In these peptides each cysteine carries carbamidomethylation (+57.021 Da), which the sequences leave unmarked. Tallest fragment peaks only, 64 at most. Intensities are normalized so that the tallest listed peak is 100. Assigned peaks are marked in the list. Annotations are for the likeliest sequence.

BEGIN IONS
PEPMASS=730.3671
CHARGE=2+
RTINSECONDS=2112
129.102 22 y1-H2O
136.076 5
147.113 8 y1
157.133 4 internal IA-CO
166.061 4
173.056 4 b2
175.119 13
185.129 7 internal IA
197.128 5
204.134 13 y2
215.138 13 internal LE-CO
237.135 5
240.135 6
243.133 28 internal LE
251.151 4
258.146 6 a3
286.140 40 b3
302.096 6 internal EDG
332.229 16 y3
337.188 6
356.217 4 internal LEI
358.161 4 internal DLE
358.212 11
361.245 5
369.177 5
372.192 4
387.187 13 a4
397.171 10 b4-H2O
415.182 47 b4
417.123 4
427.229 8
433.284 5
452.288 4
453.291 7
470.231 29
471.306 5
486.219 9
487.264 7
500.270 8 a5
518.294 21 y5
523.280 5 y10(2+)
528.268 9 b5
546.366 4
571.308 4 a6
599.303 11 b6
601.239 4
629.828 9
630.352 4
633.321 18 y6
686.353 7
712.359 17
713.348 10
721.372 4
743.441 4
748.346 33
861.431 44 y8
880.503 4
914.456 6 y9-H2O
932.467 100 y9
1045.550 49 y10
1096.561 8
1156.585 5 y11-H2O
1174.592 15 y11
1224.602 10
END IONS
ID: GDLEIAVEDGEKGK (99%)
Modifications: none
Elemental formula: C61H102N16O25
Monoisotopic mass: 1458.7202 Da
Precursor mass error: -0.4 ppm
Cleavages seen: 10 of 13

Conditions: The sample: organism: Metallosphaera javensis; material: whole cells; treatment: none (host monoculture). The protease here was trypsin. These are HCD spectra acquired on Orbitrap Exploris 480.